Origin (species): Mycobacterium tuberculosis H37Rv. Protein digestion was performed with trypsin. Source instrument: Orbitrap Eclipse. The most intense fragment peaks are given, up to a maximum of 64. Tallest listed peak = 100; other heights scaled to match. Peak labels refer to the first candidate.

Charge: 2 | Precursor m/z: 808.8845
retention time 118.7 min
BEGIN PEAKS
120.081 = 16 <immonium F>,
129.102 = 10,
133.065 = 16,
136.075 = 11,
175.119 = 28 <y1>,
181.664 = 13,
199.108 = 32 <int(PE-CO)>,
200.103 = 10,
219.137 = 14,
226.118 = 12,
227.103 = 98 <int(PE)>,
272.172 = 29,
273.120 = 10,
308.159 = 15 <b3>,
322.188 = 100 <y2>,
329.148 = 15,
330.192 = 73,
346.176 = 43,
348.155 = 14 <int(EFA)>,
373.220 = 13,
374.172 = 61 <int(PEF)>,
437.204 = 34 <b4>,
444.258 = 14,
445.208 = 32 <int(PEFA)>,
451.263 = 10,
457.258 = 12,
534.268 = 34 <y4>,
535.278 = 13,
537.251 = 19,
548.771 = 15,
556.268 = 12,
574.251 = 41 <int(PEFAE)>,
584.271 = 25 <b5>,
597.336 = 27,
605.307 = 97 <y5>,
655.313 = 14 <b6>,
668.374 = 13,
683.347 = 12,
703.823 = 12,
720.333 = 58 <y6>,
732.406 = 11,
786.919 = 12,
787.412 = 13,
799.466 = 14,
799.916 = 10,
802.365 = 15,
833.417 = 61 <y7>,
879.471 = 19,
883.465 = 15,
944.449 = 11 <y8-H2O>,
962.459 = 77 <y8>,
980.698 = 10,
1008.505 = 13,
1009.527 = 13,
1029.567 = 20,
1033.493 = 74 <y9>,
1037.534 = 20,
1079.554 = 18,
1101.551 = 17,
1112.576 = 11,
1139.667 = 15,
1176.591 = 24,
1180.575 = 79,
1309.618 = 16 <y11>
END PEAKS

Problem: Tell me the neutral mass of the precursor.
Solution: It is 1615.754 Da, since (m/z − 1.00728) × 2 gives that value.

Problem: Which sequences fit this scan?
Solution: [Gln->pyro-Glu]-QVPEFAELDAPDFR, very strong
Looks chimeric with: AQEIM[Oxidation]TELEIAPTR (2+, m/z 809.41): b2 200.103, b3 329.148, y3 373.220, y4 444.258, y7 799.466, y10 1176.591